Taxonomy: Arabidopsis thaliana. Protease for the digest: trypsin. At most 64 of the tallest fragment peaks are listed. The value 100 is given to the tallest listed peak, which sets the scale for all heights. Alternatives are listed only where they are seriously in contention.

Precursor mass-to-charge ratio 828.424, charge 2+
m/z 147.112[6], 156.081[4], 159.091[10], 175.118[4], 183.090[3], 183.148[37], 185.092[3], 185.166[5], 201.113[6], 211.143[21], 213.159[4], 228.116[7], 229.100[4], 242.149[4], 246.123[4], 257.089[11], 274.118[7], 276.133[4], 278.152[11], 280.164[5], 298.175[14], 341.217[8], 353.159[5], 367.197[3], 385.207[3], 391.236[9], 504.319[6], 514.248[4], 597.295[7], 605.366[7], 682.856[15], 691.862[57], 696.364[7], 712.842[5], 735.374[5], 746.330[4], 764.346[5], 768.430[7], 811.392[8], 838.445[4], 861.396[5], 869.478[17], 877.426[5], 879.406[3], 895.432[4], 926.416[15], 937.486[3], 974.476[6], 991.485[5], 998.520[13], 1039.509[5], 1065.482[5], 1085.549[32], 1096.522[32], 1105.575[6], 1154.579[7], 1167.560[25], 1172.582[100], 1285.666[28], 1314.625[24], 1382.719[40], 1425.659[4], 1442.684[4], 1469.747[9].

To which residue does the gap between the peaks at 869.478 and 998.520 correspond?
The gap equals 129.042 and corresponds to glutamate (E), which has a residue mass of 129.043.

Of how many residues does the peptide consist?
The peptide is 14 residues long.

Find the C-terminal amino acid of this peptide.
Lysine, K.

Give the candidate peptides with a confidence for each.
WSPLSSETYTLLMK - almost certain, 99%

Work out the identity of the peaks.
y1 147.112, y2 278.152, y3 391.236, y4 504.319, y5 605.366, y6 768.430, y7 869.478, y8 998.520, y9 1085.549, y10 1172.582, y11 1285.666, y12 1382.719, y12++ 691.862, y13 1469.747, y13++ 735.374, b2 274.118, y10-H2O 1154.579, y12-H2O++ 682.856, b3-H2O 353.159, a2 246.123, int PL-CO 183.148, int SP 185.092, int PL 211.143, int SPL-H2O 280.164, int SPL 298.175, int SPLS 385.207, int PLSSE 514.248, immonium W 159.091